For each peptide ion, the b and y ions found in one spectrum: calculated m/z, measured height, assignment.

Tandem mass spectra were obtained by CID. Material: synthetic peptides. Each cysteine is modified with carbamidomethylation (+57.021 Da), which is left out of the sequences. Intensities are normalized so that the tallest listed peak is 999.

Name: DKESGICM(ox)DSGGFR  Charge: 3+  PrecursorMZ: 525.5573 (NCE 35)
(175.119,10) y1;(244.129,20) b2;(322.187,10) y2;(373.172,40) b3;(379.209,50) y3;
(393.166,80) y7(2+);(395.674,70) b7(2+);(436.230,200) y4;(460.204,110) b4;(469.191,60) b8(2+);
(473.181,999) y8(2+);(517.225,50) b5;(558.234,140) y10(2+);(570.221,180) b10(2+);(598.732,30) b11(2+);
(601.750,100) y11(2+);(630.309,470) b6;(638.289,150) y6;(666.271,110) y12(2+);(785.325,120) y7;
(790.340,50) b7;(945.355,20) y8

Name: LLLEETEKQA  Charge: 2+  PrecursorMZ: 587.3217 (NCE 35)
(218.114,76) y2;(227.175,202) b2;(340.259,544) b3;(346.208,51) y3;(469.302,101) b4;
(474.238,89) y8(2+);(475.251,63) y4;(478.769,63) b8(2+);(530.780,13) y9(2+);(542.798,999) b9(2+);
(576.299,89) y5;(598.345,38) b5;(699.392,38) b6;(705.341,126) y6;(828.435,139) b7;
(834.384,152) y7;(947.468,266) y8;(956.530,329) b8;(1084.589,13) b9

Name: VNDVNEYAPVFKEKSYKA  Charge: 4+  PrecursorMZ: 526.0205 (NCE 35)
(214.119,50) b2;(329.146,50) b3;(399.561,539) y10(3+);(423.240,100) y11(3+);(428.214,20) b4;
(468.245,10) y4;(477.594,110) y12(3+);(500.777,40) y8(2+);(542.257,20) b5;(550.311,30) y9(2+);
(558.623,180) y14(3+);(591.645,90) y15(3+);(598.837,779) y10(2+);(629.988,999) y16(3+);(634.356,210) y11(2+);
(668.002,839) y17(3+);(671.299,210) b6;(715.888,270) y12(2+);(780.409,80) y13(2+);(817.415,60) b14(2+);
(834.363,80) b7;(837.430,170) y14(2+);(886.965,40) y15(2+);(905.400,20) b8

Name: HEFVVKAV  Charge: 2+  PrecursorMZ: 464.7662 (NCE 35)
(189.123,174) y2;(267.109,349) b2;(317.218,163) y3;(370.708,46) b6(2+);(396.237,58) y7(2+);
(406.227,999) b7(2+);(414.177,70) b3;(416.287,70) y4;(513.246,221) b4;(515.355,70) y5;
(612.314,743) b5;(662.424,395) y6;(740.409,349) b6;(791.466,139) y7

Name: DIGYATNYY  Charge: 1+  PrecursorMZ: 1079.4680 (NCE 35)
(449.203,10) b4;(459.187,10) y3;(520.240,40) b5;(560.235,60) y4;(621.288,60) b6;
(631.272,60) y5;(735.331,120) b7;(794.336,40) y6;(851.357,130) y7;(898.394,999) b8

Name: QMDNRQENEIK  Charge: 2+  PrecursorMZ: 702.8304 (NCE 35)
(260.197,557) y2;(375.133,65) b3;(389.239,49) y3;(451.693,16) b7(2+);(503.282,311) y4;
(508.714,65) b8(2+);(515.767,753) y8(2+);(573.236,491) b9(2+);(629.778,328) b10(2+);(632.325,82) y5;
(638.801,180) y10(2+);(645.277,98) b5;(760.384,65) y6;(773.336,65) b6;(902.378,377) b7;
(916.485,49) y7;(1016.421,98) b8;(1030.528,377) y8;(1145.555,999) y9;(1258.548,442) b10;
(1276.595,33) y10